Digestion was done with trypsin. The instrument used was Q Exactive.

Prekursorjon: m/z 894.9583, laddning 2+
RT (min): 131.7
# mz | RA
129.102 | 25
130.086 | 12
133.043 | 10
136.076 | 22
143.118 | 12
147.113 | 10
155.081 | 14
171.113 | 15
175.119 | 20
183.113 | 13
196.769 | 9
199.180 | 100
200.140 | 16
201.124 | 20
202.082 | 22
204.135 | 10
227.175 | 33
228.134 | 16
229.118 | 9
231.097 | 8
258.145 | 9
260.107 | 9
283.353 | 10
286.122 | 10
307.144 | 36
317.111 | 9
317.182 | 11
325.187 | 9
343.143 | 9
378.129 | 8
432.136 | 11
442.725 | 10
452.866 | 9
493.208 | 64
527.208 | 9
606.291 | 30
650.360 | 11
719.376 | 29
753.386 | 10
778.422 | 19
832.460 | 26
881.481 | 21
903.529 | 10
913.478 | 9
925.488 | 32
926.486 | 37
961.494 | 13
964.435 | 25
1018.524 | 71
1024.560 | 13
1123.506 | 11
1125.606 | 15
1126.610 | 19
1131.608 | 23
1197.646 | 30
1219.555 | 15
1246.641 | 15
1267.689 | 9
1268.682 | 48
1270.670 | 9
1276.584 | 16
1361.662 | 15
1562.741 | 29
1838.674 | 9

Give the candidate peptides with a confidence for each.
LISNDDLGELLLGEC[Carbamidomethyl]K
Reliability: very strong, 99%

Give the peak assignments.
y(1)-H2O+	129.102
y(1)-NH3+	130.086
C(cam) immonium	133.043
int. LG-CO	143.118
y(1)+	147.113
int. LG	171.113
int. IS-H2O	183.113
a(2)+	199.180
int. IS	201.124
int. SN	202.082
b(2)+	227.175
int. DL	229.118
y(2)+	307.144
int. SND	317.111
int. SNDD	432.136
y(4)+	493.208
y(5)+	606.291
y(6)+	719.376
y(7)+	832.460
y(8)+	961.494
y(9)+	1018.524
y(10)+	1131.608
y(11)+	1246.641
y(12)+	1361.662
y(14)+	1562.741

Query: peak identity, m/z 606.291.
Peak at m/z 606.291, assigned y(5)+: the last 5 residues (LGECK), charge 1+.

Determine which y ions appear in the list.
y1, y2, y4, y5, y6, y7, y8, y9, y10, y11, y12 and y14.

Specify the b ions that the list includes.
b2.

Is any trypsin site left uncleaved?
Missed sites: 0.